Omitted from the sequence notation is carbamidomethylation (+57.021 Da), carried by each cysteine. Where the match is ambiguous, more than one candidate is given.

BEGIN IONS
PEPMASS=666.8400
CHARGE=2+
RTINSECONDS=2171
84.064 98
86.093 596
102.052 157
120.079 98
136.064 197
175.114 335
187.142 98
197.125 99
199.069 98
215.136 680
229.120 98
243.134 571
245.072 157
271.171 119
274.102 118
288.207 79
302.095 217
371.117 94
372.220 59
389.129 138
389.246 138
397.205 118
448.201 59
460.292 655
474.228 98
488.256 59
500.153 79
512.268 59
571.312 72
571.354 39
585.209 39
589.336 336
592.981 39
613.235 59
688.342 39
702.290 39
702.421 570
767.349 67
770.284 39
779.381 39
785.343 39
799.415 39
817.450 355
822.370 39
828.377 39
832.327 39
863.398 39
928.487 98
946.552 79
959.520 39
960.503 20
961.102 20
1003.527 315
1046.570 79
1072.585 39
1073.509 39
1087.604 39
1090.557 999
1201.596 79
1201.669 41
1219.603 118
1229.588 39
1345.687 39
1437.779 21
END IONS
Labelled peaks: 175.114 y1 | 288.207 y2 | 389.246 y3 | 460.292 y4 | 589.336 y5 | 702.421 y6 | 817.450 y7 | 1003.527 y9 | 1090.557 y10 | 1219.603 y11 | 243.134 b2 | 271.171 y2-NH3 | 372.220 y3-NH3 | 571.312 y5-H2O | 799.415 y7-H2O | 928.487 y8-H2O | 1073.509 y10-NH3 | 1201.596 y11-H2O | 613.235 b6-H2O | 215.136 a2 | 229.120 DL internal | 274.102 ESG internal | 389.129 SGED internal
First choice: LESGEDLEATIR - 0.99
PTMs: none; Mass error: +6.4 ppm; Bonds covered: 10 of 11; Neutral mass: 1331.665 Da; Order not shown by the fragments: G4-E5

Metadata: Digestion was done with trypsin.